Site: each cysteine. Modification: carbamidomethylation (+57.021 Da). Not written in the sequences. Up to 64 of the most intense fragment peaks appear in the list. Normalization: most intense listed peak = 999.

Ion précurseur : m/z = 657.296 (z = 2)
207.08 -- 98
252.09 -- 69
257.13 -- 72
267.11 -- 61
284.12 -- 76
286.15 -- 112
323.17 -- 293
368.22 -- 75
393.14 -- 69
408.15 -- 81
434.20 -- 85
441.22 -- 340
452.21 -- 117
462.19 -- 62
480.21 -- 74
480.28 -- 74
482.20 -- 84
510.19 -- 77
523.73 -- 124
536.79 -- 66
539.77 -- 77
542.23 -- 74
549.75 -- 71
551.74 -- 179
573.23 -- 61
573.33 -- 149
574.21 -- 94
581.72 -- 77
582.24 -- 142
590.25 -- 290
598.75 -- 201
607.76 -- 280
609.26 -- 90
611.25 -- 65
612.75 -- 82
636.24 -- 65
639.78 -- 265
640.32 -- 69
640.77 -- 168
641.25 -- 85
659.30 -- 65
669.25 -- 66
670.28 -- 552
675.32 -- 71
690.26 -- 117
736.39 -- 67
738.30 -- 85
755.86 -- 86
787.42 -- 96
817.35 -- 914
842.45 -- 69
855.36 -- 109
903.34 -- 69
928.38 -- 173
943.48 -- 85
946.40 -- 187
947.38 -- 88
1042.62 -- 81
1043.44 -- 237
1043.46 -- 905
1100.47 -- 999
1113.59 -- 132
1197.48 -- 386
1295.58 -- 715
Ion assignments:
441.22	y3
670.28	y5
817.35	y6
946.40	y7
1043.44	y8
1100.47	y9
607.76	y10++
928.38	y7-H2O
542.23	y9-NH3++
1197.48	y10-NH3
598.75	y10-H2O++
480.21	b5-NH3
855.36	b8-H2O
284.12	internal GPE
Candidate peptides: {"VNGPEFNDYMK": "99%"}
Elemental formula: C58H84N14O19S
Calculated mass: 1312.5758 Da
Explained intensity: 42%
Backbone bonds with an ion: 7 of 10
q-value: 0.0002
Species: Caulobacter vibrioides
Measured neutral mass: 1312.577 Da
Residues whose order the peaks leave open: N7-D8, Y9-K11

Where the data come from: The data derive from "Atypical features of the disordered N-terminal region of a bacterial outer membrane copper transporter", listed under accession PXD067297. Source organism: Caulobacter vibrioides NA1000. Proteins were proteolysed with trypsin. Instrument: timsTOF Pro.